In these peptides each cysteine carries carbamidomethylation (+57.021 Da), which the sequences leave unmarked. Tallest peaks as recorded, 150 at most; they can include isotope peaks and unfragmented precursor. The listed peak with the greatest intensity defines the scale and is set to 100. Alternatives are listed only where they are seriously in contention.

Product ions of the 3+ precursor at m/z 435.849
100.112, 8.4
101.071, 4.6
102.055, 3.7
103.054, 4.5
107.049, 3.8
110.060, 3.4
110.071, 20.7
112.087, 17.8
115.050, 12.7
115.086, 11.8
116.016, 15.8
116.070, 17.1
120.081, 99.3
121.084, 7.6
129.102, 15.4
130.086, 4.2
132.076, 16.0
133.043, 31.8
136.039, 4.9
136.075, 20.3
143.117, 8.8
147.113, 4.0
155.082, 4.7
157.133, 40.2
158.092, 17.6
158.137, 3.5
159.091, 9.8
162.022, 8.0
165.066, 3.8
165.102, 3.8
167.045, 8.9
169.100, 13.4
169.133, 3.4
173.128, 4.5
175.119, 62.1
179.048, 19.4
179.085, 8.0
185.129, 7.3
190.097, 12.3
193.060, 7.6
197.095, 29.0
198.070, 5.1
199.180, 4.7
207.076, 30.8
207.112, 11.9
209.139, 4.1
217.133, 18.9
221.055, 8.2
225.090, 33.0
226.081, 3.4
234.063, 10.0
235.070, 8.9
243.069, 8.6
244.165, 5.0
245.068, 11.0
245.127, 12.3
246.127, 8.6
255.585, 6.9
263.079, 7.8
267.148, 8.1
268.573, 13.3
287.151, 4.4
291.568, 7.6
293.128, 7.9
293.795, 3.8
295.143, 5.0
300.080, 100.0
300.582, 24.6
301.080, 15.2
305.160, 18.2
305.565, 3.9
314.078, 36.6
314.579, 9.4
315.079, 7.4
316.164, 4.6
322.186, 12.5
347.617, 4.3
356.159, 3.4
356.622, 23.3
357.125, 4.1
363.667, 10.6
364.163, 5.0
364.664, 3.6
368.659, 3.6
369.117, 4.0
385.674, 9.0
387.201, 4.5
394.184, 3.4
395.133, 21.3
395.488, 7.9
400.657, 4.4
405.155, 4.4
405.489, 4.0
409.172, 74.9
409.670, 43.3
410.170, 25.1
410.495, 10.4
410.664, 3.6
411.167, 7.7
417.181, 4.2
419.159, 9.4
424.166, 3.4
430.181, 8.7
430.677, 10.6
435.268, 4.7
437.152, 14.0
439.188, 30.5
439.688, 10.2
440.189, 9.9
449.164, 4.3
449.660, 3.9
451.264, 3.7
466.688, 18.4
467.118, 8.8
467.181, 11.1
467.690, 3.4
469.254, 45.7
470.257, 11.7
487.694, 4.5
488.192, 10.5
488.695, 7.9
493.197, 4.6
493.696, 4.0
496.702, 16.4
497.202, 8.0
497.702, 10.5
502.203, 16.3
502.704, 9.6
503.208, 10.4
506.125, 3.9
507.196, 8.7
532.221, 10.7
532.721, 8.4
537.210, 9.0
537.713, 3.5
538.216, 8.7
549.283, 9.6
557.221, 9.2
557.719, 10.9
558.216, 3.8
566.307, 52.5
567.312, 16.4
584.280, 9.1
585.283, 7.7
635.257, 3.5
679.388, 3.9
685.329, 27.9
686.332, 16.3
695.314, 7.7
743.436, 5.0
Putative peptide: NQADCIPFFR + a calcium ion in place of two protons (+37.947 Da) (site open)
P(correct): 0.90
Fragment matches:
m/z 120.081: immonium F
m/z 175.119: y1
m/z 566.307: y4
m/z 469.254: y3
m/z 133.043: immonium C(cam)
m/z 305.160: y2-NH3
m/z 112.087: immonium R-NH3
m/z 158.092: y1-NH3
m/z 496.702: y7(2+)
m/z 567.312: y4 M+1
m/z 322.186: y2
m/z 470.257: y3 M+1
m/z 532.221: y8(2+)
m/z 488.192: y7-NH3(2+)
m/z 549.283: y4-NH3
m/z 467.118: b4
m/z 532.721: y8(2+) M+1
m/z 497.202: y7(2+) M+1
m/z 488.695: y7-NH3(2+) M+1
m/z 121.084: immonium F M+1
m/z 101.071: immonium Q
m/z 487.694: y7-H2O(2+)
m/z 679.388: y5
m/z 226.081: b2-NH3

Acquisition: The study's record names Mycobacterium tuberculosis and Homo sapiens. Conditions of this sample: extract: FASP tryptic digest. Proteolytic enzyme: trypsin. Note that the data were acquired on Q Exactive with HCD fragmentation.